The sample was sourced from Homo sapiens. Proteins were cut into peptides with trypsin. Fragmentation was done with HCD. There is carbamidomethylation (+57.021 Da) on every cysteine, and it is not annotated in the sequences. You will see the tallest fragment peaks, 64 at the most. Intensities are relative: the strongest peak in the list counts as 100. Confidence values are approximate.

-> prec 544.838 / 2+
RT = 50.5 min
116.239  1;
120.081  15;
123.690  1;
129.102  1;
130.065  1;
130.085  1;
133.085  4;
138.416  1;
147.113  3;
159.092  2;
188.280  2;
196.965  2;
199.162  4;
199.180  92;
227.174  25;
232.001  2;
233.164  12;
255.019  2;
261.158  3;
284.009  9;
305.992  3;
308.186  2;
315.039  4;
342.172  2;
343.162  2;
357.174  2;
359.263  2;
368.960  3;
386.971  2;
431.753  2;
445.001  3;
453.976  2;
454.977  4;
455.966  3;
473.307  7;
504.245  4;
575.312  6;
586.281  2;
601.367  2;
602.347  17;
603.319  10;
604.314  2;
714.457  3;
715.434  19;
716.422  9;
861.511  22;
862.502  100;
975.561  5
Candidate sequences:
* LIFLQ(deam)NVIK (near certain, 98%)
Modifications: deamidation on Q5
Elemental formula: C53H89N11O13
Calculated mass: 1087.6641 Da
Bond coverage: 6 of 8
Source protein: Integrator complex subunit 6 (INTS6, Q9UL03)
Protein positions: 845-853
Species: Homo sapiens
Neutral mass: 1087.661 Da
Residues whose order the peaks leave open: V7-I8
What each peak is:
116.239  1 <?>;
120.081  15 <Imm-F>;
123.690  1 <?>;
129.102  1 <y1-H2O>;
130.065  1 <?>;
130.085  1 <y1-NH3>;
133.085  4 <?>;
138.416  1 <?>;
147.113  3 <y1>;
159.092  2 <?>;
188.280  2 <?>;
196.965  2 <?>;
199.162  4 <?>;
199.180  92 <a2>;
227.174  25 <b2>;
232.001  2 <?>;
233.164  12 <internal IF-CO>;
255.019  2 <?>;
261.158  3 <internal IF>;
284.009  9 <?>;
305.992  3 <?>;
308.186  2 <?>;
315.039  4 <?>;
342.172  2 <?>;
343.162  2 <internal Q(deam)NV>;
357.174  2 <internal LQ(deam)N>;
359.263  2 <y3>;
368.960  3 <?>;
386.971  2 <?>;
431.753  2 <y7++>;
445.001  3 <?>;
453.976  2 <?>;
454.977  4 <?>;
455.966  3 <?>;
473.307  7 <y4>;
504.245  4 <internal FLQ(deam)N>;
575.312  6 <?>;
586.281  2 <?>;
601.367  2 <?>;
602.347  17 <y5>;
603.319  10 <?>;
604.314  2 <?>;
714.457  3 <?>;
715.434  19 <y6>;
716.422  9 <?>;
861.511  22 <?>;
862.502  100 <y7>;
975.561  5 <?>